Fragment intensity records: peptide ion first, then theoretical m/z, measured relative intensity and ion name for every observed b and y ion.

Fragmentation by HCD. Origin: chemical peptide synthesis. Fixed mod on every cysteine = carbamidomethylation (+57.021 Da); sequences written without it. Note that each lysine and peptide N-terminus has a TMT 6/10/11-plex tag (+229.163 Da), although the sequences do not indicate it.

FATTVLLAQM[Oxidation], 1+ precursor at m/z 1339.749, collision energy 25
[1174.703,350] <b9>
[1046.645,739] <b8>
[975.608,999] <b7>
[862.524,949] <b6>
[749.440,639] <b5>
[690.385,10] <y6>
[650.371,200] <b4>
[591.317,40] <y5>
[549.323,90] <b3>
[478.233,30] <y4>
[448.276,80] <b2>
[377.239,50] <b1>
[365.149,30] <y3>
[294.112,30] <y2>

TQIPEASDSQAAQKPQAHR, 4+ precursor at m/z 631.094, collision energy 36
[1235.717,20] <y9>
[1164.680,20] <y8>
[1158.584,10] <b9>
[1093.643,20] <y7>
[1071.552,40] <b8>
[975.503,140] <y16^2+>
[965.584,30] <y6>
[957.520,30] <b14^2+>
[956.525,30] <b7>
[926.977,120] <y15^2+>
[869.493,150] <b6>
[862.456,240] <y14^2+>
[826.937,230] <y13^2+>
[798.456,250] <b5>
[783.421,130] <y12^2+>
[725.907,300] <y11^2+>
[682.391,110] <y10^2+>
[669.413,70] <b4>
[650.671,40] <y16^3+>
[618.362,330] <y9^2+>
[608.326,290] <y5>
[582.844,250] <y8^2+>
[572.361,999] <b3>
[547.325,100] <y7^2+>
[511.274,20] <y4>
[483.296,70] <y6^2+>
[459.276,909] <b2>
[383.215,40] <y3>
[331.218,80] <b1>
[312.178,30] <y2>
[304.667,30] <y5^2+>
[175.119,150] <y1>

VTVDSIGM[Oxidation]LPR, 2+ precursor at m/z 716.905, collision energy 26
[1161.639,260] <b9>
[1104.572,679] <y10>
[1048.555,210] <b8>
[1003.524,190] <y9>
[904.456,130] <y8>
[901.519,140] <b7>
[844.498,80] <b6>
[789.429,769] <y7>
[731.414,120] <b5>
[644.382,999] <b4>
[529.355,110] <b3>
[430.286,110] <b2>
[329.239,500] <b1>
[272.172,160] <y2>

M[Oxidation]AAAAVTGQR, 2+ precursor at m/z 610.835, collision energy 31
[1046.550,50] <b9>
[918.492,70] <b8>
[861.470,160] <b7>
[844.464,999] <y9>
[773.426,529] <y8>
[760.422,460] <b6>
[702.389,330] <y7>
[661.354,370] <b5>
[631.352,170] <y6>
[590.317,260] <b4>
[560.315,60] <y5>
[519.280,140] <b3>
[461.247,110] <y4>
[448.243,130] <b2>
[377.206,260] <b1>
[360.199,150] <y3>
[175.119,729] <y1>